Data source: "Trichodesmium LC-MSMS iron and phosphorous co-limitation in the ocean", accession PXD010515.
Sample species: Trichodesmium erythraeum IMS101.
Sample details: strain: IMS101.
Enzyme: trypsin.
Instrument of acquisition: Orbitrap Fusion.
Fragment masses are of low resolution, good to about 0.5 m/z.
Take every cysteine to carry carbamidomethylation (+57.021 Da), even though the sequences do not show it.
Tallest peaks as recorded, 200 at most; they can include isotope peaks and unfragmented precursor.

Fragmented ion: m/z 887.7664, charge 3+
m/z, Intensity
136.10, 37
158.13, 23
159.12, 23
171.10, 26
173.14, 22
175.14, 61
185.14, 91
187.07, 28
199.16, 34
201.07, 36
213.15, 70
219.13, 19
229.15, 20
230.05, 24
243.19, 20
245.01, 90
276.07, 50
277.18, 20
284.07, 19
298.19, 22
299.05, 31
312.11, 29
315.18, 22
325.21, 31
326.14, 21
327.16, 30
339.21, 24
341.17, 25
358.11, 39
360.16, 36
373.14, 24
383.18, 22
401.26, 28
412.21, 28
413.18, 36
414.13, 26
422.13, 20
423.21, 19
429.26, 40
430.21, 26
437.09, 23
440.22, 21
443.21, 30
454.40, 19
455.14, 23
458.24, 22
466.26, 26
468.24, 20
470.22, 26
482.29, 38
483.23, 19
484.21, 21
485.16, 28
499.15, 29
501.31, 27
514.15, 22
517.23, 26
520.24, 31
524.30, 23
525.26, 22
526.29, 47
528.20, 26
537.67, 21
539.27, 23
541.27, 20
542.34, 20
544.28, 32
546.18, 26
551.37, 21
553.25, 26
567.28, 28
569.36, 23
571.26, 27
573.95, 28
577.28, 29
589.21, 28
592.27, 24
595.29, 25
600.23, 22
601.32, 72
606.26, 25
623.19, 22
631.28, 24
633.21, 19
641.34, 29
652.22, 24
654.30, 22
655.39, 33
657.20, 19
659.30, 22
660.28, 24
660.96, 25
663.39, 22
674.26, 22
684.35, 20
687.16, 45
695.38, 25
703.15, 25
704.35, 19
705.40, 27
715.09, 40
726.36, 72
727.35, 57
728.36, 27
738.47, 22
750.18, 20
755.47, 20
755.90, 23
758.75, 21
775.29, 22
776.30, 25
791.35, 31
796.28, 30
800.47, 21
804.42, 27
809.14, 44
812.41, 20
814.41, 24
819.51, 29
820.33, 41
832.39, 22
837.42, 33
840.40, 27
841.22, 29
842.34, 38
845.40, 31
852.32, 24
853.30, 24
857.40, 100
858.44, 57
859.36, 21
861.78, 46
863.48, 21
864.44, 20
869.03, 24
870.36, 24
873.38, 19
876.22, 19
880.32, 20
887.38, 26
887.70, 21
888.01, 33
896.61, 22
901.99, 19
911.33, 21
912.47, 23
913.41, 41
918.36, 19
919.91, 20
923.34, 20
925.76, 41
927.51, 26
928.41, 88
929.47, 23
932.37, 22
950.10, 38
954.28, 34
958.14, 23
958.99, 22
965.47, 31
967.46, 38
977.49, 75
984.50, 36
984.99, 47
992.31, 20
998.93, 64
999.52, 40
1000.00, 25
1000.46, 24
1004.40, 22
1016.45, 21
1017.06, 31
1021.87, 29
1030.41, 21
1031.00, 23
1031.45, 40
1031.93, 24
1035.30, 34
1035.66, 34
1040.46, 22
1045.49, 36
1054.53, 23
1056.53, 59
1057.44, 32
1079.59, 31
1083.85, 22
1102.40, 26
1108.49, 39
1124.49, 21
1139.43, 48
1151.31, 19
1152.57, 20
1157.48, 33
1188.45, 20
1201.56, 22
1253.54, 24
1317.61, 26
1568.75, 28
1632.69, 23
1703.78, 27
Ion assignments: 175.14 [y1] | 185.14 [a2] | 213.15 [b2] | 298.19 [a3] | 312.11 [y2] | 413.18 [y3] | 429.26 [y7(2+)] | 468.24 [b4-18] | 526.29 [y4] | 601.32 [b5] | 655.39 [y5] | 726.36 [y6] | 840.40 [y7-17] | 845.40 [b7] | 852.32 [y16(2+)] | 857.40 [y7] | 858.44 [y7 iso1] | 928.41 [y8] | 929.47 [y8 iso1] | 1031.45 [y19(2+)] | 1056.53 [y9] | 1057.44 [y9 iso1] | 1632.69 [y15] | 1703.78 [y16]
Rank 1: VLICDPM(ox)LATGGTIM(ox)QAMAELTHR - confident, 99%
Mods: oxidation on M7 and oxidation on M15
Error: -0.8 ppm
Explained intensity: 19%
Bonds covered: 14 of 23
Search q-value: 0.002
Neutral mass: 2660.277 Da
Order taken from the database: V1-L2, I3-D5, P6-M7, T10-M15